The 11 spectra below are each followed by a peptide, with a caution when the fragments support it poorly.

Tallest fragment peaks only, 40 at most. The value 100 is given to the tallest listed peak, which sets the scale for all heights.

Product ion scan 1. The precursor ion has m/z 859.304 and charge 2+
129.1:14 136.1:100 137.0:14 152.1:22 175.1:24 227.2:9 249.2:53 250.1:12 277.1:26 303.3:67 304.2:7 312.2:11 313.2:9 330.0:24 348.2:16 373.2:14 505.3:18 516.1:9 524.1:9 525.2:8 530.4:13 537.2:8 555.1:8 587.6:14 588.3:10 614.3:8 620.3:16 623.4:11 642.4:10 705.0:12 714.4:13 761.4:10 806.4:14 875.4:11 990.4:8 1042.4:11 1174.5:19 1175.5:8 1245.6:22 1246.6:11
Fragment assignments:
y1 +R: 175.1
y2 +K: 303.3
y4 +SD: 505.3
y5 +D: 620.3
y7 +GE: 806.4
b2 +LY: 277.1
b3 +A: 348.2
y8-H3PO4: 875.4
y9-H3PO4: 990.4
a2: 249.2
imm. Y: 136.1
Candidate: LYADS(+79.97)DS(+79.97)GEDSDKR 90%; or LY(+79.97)ADSDS(+79.97)GEDSDKR 5%
Chemical formula: C62H98N18O35P2 | Precursor neutral mass: 1716.593 Da

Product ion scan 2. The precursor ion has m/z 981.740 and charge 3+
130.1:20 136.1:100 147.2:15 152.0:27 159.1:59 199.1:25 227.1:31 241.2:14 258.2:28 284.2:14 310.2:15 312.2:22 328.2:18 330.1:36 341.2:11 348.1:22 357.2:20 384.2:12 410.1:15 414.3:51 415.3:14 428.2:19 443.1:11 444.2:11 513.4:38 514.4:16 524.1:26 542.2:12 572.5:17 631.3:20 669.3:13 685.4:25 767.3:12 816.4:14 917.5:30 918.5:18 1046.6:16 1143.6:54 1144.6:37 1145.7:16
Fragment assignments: no assignments
Candidate: none found
Precursor neutral mass: 2942.198 Da

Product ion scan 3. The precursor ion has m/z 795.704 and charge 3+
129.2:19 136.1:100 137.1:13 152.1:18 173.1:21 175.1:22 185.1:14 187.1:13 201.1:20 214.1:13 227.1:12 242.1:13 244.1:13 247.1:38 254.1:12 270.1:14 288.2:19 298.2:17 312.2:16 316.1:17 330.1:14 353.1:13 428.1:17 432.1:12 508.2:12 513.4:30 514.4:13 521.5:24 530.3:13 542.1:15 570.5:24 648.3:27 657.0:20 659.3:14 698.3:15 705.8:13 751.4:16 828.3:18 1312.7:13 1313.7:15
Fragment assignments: no assignments
Candidate: no confident match
Precursor neutral mass: 2384.090 Da

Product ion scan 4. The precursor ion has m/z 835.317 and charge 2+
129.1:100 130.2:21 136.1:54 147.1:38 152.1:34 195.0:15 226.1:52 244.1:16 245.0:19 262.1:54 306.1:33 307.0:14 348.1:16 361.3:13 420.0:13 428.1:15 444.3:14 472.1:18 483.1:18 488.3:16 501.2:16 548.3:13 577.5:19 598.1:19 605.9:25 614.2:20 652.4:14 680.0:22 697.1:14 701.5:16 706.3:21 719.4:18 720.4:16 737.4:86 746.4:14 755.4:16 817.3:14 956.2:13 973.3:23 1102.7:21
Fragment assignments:
y1 +K: 147.1
y2 +D: 262.1
y3 +V: 361.3
y6 +ESE: 706.3
b2 +DK: 244.1
b4 +KE: 501.2
y1-H2O: 129.1
y2-NH3: 245.0
b2-H2O: 226.1
b4-H2O: 483.1
Candidate: DKKES(+79.97)T(+79.97)DESEVDK 85%; or DKKES(+79.97)TDES(+79.97)EVDK 10%
Chemical formula: C60H102N16O35P2 | Precursor neutral mass: 1668.619 Da

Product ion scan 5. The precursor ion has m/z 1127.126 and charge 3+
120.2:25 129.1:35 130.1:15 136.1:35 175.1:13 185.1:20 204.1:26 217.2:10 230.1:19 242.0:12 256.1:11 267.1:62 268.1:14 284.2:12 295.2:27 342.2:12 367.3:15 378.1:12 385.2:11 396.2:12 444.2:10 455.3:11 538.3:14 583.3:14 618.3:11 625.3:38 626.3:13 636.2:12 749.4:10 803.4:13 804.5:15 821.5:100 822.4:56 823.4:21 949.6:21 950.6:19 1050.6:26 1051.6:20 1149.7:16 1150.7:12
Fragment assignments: no assignments
Candidate: unassigned
Precursor neutral mass: 3378.356 Da

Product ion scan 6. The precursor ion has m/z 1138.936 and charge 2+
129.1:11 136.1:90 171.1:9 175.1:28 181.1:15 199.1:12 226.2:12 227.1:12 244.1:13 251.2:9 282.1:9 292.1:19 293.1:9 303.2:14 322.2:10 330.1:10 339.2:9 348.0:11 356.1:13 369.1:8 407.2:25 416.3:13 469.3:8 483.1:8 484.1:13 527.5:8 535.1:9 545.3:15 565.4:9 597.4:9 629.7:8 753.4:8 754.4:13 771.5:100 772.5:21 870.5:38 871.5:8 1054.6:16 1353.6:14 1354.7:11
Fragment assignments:
y1 +R: 175.1
y2 +K: 303.2
y3 +L: 416.3
y4 +E: 545.3
y6 +PE: 771.5
y7 +V: 870.5
b3 +SAY: 322.2
b5 +QD: 565.4
y6-H2O: 753.4
y6-NH3: 754.4
y9-H3PO4: 1054.6
imm. Y: 136.1
y6 isotope: 772.5
y7 isotope: 871.5
Candidate: SAYQDY(+79.97)DSDS(+79.97)DVPEELKR 55%; or SAYQDYDS(+79.97)DS(+79.97)DVPEELKR 25%; or SAYQDY(+79.97)DS(+79.97)DSDVPEELKR 10%
Precursor neutral mass: 2275.857 Da

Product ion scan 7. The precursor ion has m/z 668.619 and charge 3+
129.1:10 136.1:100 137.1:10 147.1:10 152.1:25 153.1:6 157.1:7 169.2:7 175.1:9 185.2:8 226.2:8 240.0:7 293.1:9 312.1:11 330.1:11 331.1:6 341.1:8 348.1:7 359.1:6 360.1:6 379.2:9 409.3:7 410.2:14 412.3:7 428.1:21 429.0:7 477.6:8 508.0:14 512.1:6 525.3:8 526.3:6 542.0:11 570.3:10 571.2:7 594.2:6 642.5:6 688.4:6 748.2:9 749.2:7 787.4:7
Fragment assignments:
y1 +R: 175.1
y2 +H: 312.1
y3 +P: 409.3
b2 +SP: 185.2
b4 +QV: 412.3
b5 +L: 525.3
y12-H3PO4++: 748.2
imm. Y: 136.1
Candidate: SPQVLYS(+79.97)PVS(+79.97)PLS(+79.97)PHR 70%; or SPQVLY(+79.97)SPVS(+79.97)PLS(+79.97)PHR 20%
Precursor neutral mass: 2002.835 Da

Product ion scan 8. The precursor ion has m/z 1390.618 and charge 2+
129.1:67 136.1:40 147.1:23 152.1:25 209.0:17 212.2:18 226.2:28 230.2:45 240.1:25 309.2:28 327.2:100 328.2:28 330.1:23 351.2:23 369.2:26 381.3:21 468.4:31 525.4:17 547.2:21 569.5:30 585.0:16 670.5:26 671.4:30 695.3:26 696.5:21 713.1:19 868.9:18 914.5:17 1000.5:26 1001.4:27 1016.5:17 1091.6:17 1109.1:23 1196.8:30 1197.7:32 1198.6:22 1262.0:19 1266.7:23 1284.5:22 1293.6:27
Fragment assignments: no assignments
Candidate: not identified
Precursor neutral mass: 2779.221 Da

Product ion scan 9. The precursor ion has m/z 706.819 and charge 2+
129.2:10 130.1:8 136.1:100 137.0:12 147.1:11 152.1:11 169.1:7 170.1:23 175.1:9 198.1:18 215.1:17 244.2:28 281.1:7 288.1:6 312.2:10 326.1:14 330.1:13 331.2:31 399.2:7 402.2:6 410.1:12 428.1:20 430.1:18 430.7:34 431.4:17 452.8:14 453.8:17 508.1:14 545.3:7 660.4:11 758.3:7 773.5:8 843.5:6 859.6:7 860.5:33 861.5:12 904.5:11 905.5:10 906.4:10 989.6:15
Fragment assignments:
y1 +K: 147.1
y2 +P: 244.2
y3 +S: 331.2
y5 +TI: 545.3
y6 +D: 660.4
y7 +L: 773.5
y8 +S: 860.5
y8++: 430.7
y9 +E: 989.6
y1-H2O: 129.2
y8-NH3: 843.5
b3-H3PO4: 198.1
b4-H3PO4: 326.1
y8 isotope: 861.5
Candidate: GS(+79.97)AQESLDTISPK 99%
Chemical formula: C55H94N15O26P | Precursor neutral mass: 1411.623 Da

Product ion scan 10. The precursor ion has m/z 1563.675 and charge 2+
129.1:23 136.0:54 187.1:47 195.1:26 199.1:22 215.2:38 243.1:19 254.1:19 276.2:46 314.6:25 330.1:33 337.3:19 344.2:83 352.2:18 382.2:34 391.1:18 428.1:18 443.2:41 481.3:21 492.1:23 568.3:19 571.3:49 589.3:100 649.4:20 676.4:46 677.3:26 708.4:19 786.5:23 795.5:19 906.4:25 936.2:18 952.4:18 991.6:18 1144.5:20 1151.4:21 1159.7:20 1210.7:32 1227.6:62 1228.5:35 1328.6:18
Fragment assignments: no assignments
Candidate: not identified
Precursor neutral mass: 3125.335 Da

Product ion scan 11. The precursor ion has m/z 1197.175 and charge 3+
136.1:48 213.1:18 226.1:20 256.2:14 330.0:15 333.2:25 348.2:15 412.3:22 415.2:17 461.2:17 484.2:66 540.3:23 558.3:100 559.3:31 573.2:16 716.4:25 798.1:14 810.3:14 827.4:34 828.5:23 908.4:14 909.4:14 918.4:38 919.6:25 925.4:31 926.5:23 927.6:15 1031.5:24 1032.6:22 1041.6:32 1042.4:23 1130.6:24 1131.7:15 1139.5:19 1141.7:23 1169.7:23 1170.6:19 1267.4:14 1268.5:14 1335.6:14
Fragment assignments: no assignments
Candidate: no peptide assigned
Precursor neutral mass: 3588.503 Da

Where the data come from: organism=Mus musculus. The peptides were measured on Orbitrap Fusion Lumos. Fragment tolerance: 0.5 m/z.